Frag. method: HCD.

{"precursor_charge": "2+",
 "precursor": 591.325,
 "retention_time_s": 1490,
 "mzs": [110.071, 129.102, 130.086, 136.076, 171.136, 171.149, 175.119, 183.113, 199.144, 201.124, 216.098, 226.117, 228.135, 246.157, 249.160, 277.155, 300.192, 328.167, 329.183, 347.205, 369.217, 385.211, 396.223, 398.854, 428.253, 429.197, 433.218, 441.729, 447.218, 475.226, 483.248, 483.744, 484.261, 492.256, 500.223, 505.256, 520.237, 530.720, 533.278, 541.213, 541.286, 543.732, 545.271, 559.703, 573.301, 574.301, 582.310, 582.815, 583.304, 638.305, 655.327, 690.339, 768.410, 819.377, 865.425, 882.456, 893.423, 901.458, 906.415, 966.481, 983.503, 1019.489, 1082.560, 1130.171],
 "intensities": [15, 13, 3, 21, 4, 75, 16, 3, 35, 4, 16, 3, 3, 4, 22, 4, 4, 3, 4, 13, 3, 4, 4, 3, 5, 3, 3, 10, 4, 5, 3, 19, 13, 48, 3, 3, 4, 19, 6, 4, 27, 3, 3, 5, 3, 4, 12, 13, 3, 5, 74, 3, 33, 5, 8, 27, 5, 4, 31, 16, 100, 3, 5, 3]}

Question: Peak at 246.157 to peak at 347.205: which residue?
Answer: The match is threonine (T): gap 101.048, residue mass 101.048.

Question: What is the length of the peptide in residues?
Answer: Length: 11 residues.

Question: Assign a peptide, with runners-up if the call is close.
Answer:
* VVTNLNGHTAR - 99%

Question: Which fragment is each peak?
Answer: {"y1": 175.119, "y2": 246.157, "y3": 347.205, "y4": 484.261, "y5": 541.286, "y6": 655.327, "y6²⁺": 328.167, "y7": 768.410, "y8": 882.456, "y8²⁺": 441.729, "y9": 983.503, "y9²⁺": 492.256, "y10": 1082.560, "b2": 199.144, "b3": 300.192, "y6-NH3": 638.305, "y8-NH3": 865.425, "y8-NH3²⁺": 433.218, "y9-NH3": 966.481, "y9-H2O²⁺": 483.248, "y9-NH3²⁺": 483.744, "y10-NH3²⁺": 533.278, "b4-H2O": 396.223, "a2": 171.149, "parent-H2O²⁺": 582.310, "parent-NH3²⁺": 582.815, "internal VT-H2O": 183.113, "internal VT": 201.124, "internal TN": 216.098, "internal NL": 228.135, "internal TNL": 329.183, "internal VTNL": 428.253, "immonium H": 110.071}

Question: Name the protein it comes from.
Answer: Elongator complex protein 2 (ELP2, Q6IA86), residues 50 to 60.

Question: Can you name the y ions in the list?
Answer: y1, y2, y3, y4, y5, y6, y7, y8, y9 and y10.

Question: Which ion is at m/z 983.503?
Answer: Ion y9 is the peak at m/z 983.503: the last 9 residues (TNLNGHTAR), charge 1+.